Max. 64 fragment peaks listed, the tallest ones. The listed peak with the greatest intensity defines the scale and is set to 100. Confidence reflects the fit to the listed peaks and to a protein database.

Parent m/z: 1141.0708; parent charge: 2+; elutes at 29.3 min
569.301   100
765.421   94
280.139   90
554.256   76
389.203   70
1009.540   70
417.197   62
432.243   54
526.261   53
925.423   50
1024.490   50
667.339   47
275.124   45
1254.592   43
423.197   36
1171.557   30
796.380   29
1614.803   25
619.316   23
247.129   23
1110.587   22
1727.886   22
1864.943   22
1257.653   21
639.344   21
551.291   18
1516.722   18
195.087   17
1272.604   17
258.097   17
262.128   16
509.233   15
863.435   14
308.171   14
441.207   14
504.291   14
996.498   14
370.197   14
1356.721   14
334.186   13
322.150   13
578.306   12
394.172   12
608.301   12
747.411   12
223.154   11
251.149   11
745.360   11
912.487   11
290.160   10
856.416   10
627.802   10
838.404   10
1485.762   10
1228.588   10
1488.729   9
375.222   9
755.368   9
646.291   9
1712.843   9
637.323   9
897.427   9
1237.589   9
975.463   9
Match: AAHHHIEEVFTPFPVHGLDK (very strong, 99%)
Explained intensity: 88% | Backbone bonds with an ion: 14 of 19 | Source protein: Quinol:cytochrome c oxidoreductase membrane protein (Fjoh_1637, A5FJF4) | Species: Flavobacterium johnsoniae
Labelled peaks:
569.301   100 [y5]
765.421   94 [y7]
280.139   90 [b3]
554.256   76 [b5]
389.203   70 [a4]
1009.540   70 [y9]
417.197   62 [b4]
432.243   54 [y4]
526.261   53 [a5]
925.423   50 [b8]
1024.490   50 [b9]
667.339   47 [b6]
275.124   45 [int. HH]
1254.592   43 [b11-H2O]
423.197   36 [int. HGLD]
1171.557   30 [b10]
796.380   29 [b7]
1614.803   25 [y14]
619.316   23 [int. PVHGLD]
247.129   23 [int. HH-CO]
1110.587   22 [y10]
1727.886   22 [y15]
1864.943   22 [y16]
1257.653   21 [y11]
639.344   21 [a6]
551.291   18 [y5-H2O]
1516.722   18 [b13]
195.087   17 [int. HG]
1272.604   17 [b11]
258.097   17 [?]
262.128   16 [b3-H2O]
509.233   15 [int. HIEE]
863.435   14 [?]
308.171   14 [int. HGL]
441.207   14 [?]
504.291   14 [int. PVHGL]
996.498   14 [a9]
370.197   14 [?]
1356.721   14 [y12]
334.186   13 [int. PVH]
322.150   13 [?]
578.306   12 [int. PFPVH]
394.172   12 [?]
608.301   12 [?]
747.411   12 [y7-H2O]
223.154   11 [int. HI-CO]
251.149   11 [int. HI]
745.360   11 [?]
912.487   11 [y8]
290.160   10 [?]
856.416   10 [?]
627.802   10 [b11-H2O(2+)]
838.404   10 [?]
1485.762   10 [y13]
1228.588   10 [?]
1488.729   9 [a13]
375.222   9 [y3]
755.368   9 [?]
646.291   9 [?]
1712.843   9 [b15]
637.323   9 [?]
897.427   9 [a8]
1237.589   9 [?]
975.463   9 [?]

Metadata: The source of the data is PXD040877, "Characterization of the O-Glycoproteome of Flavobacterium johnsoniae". Sample: Flavobacterium johnsoniae UW101. Proteins were digested with trypsin. The instrument in this experiment was Orbitrap Fusion Lumos.